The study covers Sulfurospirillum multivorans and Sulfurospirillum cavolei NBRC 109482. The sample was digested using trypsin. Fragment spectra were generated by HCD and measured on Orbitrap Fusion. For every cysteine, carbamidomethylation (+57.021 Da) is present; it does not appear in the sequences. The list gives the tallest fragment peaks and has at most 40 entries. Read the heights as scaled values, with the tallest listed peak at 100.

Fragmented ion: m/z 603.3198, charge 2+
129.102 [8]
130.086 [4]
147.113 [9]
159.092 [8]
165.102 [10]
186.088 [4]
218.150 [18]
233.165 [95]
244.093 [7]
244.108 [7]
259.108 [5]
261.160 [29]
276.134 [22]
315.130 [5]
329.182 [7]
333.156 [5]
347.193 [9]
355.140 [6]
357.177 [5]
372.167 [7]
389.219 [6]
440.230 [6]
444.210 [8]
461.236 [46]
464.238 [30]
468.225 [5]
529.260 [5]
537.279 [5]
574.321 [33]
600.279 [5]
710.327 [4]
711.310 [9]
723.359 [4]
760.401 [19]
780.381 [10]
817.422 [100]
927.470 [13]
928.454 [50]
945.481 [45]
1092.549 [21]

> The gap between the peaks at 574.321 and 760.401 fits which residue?
The observed gap, 186.080, agrees with the residue mass of tryptophan (W), 186.079.

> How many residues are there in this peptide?
The peptide has 10 residues.

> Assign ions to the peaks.
y_1 147.113, y_2 218.150, y_3 347.193, y_4 461.236, y_5 574.321, y_6 760.401, y_7 817.422, y_8 945.481, y_9 1092.549, b_2 261.160, b_3 389.219, y_1-H2O 129.102, y_1-NH3 130.086, y_3-H2O 329.182, y_4-NH3 444.210, y_8-H2O 927.470, y_8-NH3 928.454, y_8-H2O^2+ 464.238, a_2 233.165, QG internal 186.088, NE internal 244.093, GW internal 244.108, FQ internal 276.134, NEA internal 315.130, FQG internal 333.156, INE internal 357.177, QGW internal 372.167, imm. W 159.092

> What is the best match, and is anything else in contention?
IFQGWINEAK
Match confidence: almost certain

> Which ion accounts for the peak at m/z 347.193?
For m/z 347.193, the assignment is y_3: the last 3 residues (EAK), charge 1+.

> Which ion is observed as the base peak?
That peak, m/z 817.422, is y_7: the last 7 residues (GWINEAK), charge 1+.

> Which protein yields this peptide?
L-proline glycine betaine binding ABC transporter protein ProX (proX, A0AA86AIF1, Sulfurospirillum multivorans), residues 322 to 331.

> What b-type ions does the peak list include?
b2 and b3.